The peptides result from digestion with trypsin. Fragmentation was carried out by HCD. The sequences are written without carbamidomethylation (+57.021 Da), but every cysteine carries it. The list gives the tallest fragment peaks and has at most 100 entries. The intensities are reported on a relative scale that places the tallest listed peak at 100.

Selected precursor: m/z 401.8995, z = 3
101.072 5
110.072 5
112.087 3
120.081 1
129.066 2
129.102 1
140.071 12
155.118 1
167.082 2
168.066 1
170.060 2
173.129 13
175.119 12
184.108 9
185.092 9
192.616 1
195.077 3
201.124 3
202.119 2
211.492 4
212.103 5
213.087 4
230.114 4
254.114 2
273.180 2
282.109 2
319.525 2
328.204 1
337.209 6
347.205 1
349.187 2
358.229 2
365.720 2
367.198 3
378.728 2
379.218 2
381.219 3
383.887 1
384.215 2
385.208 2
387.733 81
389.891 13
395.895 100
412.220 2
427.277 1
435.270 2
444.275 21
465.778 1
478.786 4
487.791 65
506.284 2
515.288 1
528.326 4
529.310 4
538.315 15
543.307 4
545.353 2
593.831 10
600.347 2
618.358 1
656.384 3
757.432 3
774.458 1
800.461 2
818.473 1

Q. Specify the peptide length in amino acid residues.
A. The peptide has 10 residues.

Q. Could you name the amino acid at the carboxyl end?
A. Arginine, written R.

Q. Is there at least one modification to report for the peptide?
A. Nope.

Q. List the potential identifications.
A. QTSITQTIRR (99%)

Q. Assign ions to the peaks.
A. [(395.895, "precursor-18(3+)"), (387.733, "y6(2+)"), (487.791, "y8(2+)"), (444.275, "y7(2+)"), (538.315, "y9(2+)"), (173.129, "int(SI-28)"), (175.119, "y1"), (337.209, "y5(2+)"), (212.103, "b2-18"), (101.072, "a1"), (528.326, "y4-17"), (478.786, "y8-18(2+)"), (213.087, "b2-17"), (529.310, "y9-18(2+)"), (230.114, "b2"), (757.432, "y6-17"), (201.124, "int(SI)"), (656.384, "y5-17"), (112.087, "immonium R-17"), (435.270, "y7-18(2+)"), (202.119, "a2"), (379.218, "y6-17(2+)"), (378.728, "y6-18(2+)"), (545.353, "y4"), (273.180, "y4(2+)"), (506.284, "b9-18(2+)"), (412.220, "b4-18"), (515.288, "b9(2+)"), (427.277, "y3-17"), (774.458, "y6"), (328.204, "y5-18(2+)")]

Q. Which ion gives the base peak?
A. The signal at m/z 395.895 is annotated precursor-18(3+): the whole peptide after loss of water.

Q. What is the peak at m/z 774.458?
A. At m/z 774.458: y6, corresponding to the last 6 residues (TQTIRR), charge 1+.

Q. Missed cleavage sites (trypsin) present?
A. 1: after R9.

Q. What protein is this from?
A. Inactive rhomboid protein 1 (RHBDF1, Q96CC6), residues 74 to 83.